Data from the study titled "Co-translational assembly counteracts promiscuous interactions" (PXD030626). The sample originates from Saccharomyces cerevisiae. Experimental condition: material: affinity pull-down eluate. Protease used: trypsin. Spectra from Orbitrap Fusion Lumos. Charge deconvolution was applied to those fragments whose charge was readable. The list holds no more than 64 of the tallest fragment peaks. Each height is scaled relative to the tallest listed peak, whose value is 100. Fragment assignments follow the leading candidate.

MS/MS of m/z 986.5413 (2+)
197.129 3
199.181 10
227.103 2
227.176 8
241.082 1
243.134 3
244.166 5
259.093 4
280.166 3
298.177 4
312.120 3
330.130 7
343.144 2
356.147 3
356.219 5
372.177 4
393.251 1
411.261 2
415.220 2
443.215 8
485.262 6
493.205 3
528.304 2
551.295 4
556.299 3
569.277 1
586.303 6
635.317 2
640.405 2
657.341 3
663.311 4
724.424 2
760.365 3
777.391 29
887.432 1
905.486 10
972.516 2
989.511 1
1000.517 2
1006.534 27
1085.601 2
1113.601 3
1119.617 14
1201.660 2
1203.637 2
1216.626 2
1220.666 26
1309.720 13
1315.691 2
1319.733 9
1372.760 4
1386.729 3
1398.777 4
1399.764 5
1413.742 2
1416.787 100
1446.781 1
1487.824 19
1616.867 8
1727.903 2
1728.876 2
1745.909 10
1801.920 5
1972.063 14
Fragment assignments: internal PV (197.129), a2 (199.181), internal PE (227.103), b2 (227.176), internal EE-H2O (241.082), internal IE (243.134), internal EE (259.093), internal PVT-H2O (280.166), internal PVT (298.177), internal EEA-H2O (312.120), internal EEA (330.130), b3 (356.219), internal IEE (372.177), internal PVTI (411.261), internal IEEA (443.215), b4 (485.262), a5 (528.304), y4 (551.295), b5 (556.299), internal PVTITK (640.405), y5-NH3 (663.311), y6-NH3 (760.365), y6 (777.391), y7 (905.486), y8-NH3 (989.511), y8 (1006.534), y9 (1119.617), y10-NH3 (1203.637), y10 (1220.666), y11 (1319.733), y12-H2O (1398.777), y12-NH3 (1399.764), y12 (1416.787), y13 (1487.824), y14 (1616.867), y15-H2O (1727.903), y15-NH3 (1728.876), y15 (1745.909)
Candidates:
  IIEEAPVTITKPETFQR | 99%
Chemical formula: C89H146N22O28; Calculated mass: 1971.0677 Da; Matched intensity: 80%; Bond coverage: 11 of 16; Neutral mass: 1971.068 Da; Order not shown by the fragments: P12-E13, T14-R17